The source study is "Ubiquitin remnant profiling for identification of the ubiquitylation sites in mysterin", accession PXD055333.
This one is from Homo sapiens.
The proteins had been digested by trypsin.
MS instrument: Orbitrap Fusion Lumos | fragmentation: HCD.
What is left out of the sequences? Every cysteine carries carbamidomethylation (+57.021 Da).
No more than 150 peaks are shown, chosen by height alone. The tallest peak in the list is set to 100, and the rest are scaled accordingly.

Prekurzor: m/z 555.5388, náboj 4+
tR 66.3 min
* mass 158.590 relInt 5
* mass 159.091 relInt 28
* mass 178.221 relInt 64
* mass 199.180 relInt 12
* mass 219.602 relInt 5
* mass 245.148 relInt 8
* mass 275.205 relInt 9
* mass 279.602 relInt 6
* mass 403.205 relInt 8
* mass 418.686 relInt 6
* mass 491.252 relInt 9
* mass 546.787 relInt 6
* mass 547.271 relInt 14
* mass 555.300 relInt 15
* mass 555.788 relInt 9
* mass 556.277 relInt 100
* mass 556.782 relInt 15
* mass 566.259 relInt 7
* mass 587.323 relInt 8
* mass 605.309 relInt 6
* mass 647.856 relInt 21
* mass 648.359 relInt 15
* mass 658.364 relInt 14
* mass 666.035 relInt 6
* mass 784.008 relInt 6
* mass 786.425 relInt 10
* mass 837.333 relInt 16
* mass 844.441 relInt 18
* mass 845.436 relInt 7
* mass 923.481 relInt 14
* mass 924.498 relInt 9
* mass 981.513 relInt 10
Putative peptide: QPDK(gg)ENVSLLHWAAINNR, 90%
PTMs: a diglycine remnant of ubiquitin on K4; Matched intensity: 28%; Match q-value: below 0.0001; Precursor neutral mass: 2218.126 Da; Order not fixed by the main ion series: Q1-V7, S8-L10, A14-I15, N16-R18
Fragment ions:
159.091	W immonium
647.856	y11 2+
844.441	y7
648.359	y11 2+ iso1
658.364	y6
981.513	y8
491.252	y8 2+
403.205	y3
587.323	y5
566.259	b4-NH3